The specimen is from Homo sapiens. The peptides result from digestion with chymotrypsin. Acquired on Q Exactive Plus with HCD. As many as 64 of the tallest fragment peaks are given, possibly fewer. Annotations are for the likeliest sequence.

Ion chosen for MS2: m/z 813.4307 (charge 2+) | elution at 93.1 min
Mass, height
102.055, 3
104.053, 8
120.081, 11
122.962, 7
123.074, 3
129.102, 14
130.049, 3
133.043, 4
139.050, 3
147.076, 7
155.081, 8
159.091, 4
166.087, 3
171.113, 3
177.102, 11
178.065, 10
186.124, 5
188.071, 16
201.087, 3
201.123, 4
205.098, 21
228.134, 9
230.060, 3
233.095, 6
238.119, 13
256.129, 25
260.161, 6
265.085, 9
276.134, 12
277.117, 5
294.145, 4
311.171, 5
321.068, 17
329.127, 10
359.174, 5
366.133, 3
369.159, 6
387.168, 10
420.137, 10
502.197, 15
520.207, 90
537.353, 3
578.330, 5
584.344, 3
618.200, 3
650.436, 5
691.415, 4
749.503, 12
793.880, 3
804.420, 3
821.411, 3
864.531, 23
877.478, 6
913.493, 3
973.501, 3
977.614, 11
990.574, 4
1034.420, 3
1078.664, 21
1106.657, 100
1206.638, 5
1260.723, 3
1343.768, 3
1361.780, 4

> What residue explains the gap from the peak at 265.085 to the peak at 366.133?
Difference 101.048, in line with threonine (T) (residue mass 101.048).

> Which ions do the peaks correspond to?
265.085 y2; 366.133 y3; 520.207 y5; 537.353 b5; 650.436 b6; 749.503 b7; 864.531 b8; 977.614 b9; 1106.657 b10; 1260.723 b12; 1361.780 b13; 502.197 y5-H2O; 1343.768 b13-H2O; 1078.664 a10; 804.420 parent-H2O^2; 155.081 int. PG; 233.095 int. TM; 238.119 int. PGT-H2O; 256.129 int. PGT; 387.168 int. PGTM; 102.055 imm(E); 104.053 imm(M)

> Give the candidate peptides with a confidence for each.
{"VPRAILVDLEPGTMD": "99%"}

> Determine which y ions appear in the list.
y2, y3 and y5.